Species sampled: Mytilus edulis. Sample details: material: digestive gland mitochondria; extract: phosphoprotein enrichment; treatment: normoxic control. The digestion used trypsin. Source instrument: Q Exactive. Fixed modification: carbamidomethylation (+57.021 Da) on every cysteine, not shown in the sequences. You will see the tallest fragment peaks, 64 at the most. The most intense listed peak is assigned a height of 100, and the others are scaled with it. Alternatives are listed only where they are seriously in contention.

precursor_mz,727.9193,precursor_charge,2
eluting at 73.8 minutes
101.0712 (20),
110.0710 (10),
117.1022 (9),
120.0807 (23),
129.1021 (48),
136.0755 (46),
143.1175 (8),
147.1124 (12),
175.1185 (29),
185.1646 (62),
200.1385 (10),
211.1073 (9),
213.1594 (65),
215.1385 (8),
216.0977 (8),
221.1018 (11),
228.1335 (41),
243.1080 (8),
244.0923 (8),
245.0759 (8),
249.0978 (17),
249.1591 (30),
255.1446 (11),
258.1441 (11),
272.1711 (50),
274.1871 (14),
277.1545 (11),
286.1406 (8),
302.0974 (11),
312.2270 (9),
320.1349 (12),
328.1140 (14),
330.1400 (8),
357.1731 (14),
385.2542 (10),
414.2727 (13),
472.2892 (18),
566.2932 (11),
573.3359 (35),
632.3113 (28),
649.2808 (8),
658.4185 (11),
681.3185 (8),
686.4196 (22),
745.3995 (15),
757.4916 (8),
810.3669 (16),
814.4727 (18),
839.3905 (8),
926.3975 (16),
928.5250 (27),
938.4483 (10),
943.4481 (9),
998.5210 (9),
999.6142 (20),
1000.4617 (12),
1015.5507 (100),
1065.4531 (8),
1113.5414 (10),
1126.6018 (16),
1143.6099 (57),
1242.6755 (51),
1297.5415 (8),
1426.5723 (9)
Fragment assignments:
y1 +R 175.1185
y2 +P 272.1711
y3 +L 385.2542
y4 +S 472.2892
y5 +T 573.3359
y6 +L 686.4196
y7 +Q 814.4727
y8 +N 928.5250
y9 +S 1015.5507
y10 +Q 1143.6099
y11 +V 1242.6755
b2 +LV 213.1594
b3 +V 312.2270
y2-NH3 255.1446
y9-NH3 998.5210
a2 185.1646
VQ-CO internal 200.1385
LT internal 215.1385
QS internal 216.0977
VQ internal 228.1335
NQ internal 243.1080
QSN internal 330.1400
imm(Q) 101.0712
ID: LVVQSNQLTSLPR
Probability: 99%
PTMs: none
Elemental formula: C63H111N19O20
Precursor error: -0.8 ppm
Matched intensity: 54%
Backbone bonds with an ion: 11 of 12
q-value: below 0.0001
Protein match: Leucine-rich repeat protein soc-2 homolog (MEDL_48890, A0A8S3U0Z1)
Residues: 516-528
Protein's organism: Mytilus edulis